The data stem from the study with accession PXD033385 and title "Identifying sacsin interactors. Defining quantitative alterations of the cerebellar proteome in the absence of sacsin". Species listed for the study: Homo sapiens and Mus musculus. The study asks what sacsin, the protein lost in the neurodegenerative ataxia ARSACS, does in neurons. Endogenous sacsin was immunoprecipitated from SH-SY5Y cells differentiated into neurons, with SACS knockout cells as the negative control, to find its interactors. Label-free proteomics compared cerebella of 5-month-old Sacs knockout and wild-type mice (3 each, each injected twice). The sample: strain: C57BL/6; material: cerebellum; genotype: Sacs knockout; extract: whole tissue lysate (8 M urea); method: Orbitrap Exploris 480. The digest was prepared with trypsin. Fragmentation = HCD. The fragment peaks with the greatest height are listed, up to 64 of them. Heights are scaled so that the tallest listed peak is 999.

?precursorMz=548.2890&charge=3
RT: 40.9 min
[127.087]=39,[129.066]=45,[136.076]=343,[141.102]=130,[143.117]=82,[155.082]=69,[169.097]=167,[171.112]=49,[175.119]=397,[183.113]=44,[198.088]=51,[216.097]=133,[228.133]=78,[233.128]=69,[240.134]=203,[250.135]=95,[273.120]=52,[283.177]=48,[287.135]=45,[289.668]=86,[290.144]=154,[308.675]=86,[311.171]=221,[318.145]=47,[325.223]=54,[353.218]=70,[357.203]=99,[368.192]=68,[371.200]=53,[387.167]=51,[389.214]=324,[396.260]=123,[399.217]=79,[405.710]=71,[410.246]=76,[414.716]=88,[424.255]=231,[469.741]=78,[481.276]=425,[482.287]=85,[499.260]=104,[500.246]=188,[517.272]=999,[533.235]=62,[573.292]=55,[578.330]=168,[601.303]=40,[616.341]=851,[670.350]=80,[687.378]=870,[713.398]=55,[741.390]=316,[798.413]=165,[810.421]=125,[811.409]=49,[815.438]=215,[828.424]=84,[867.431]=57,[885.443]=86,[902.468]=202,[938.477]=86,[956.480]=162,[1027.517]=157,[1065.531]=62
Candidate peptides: {"APAAIGPYSQAVQVDR": "60%", "PAAAIGPYSQAVQVDR": "35%"}
The peaks leave doubt about the order of one residue pair.
Neutral mass: 1641.845 Da
Fragment annotation, taking the likeliest candidate: int(GP-CO) (127.087); immonium Y (136.076); a2 (141.102); int(IG-CO) (143.117); int(GP) (155.082); b2 (169.097); int(IG) (171.112); y1 (175.119); int(SQ-H2O) (198.088); int(SQ) (216.097); int(VQ) (228.133); b3 (240.134); y4-H2O++ (250.135); y2-NH3 (273.120); a4 (283.177); int(SQA) (287.135); y2 (290.144); y5++ (308.675); b4 (311.171); int(GPY) (318.145); int(PAAI) (353.218); y3-H2O (371.200); y3 (389.214); a5 (396.260); y7-H2O++ (399.217); b5 (424.255); b6 (481.276); y4-H2O (499.260); y4-NH3 (500.246); y4 (517.272); b7 (578.330); y11-H2O++ (601.303); y5 (616.341); y6-NH3 (670.350); y6 (687.378); a8 (713.398); b8 (741.390); y7-NH3 (798.413); b9-H2O (810.421); y7 (815.438); b9 (828.424); y8-NH3 (885.443); y8 (902.468); b10-H2O (938.477); b10 (956.480); b11 (1027.517); y9 (1065.531)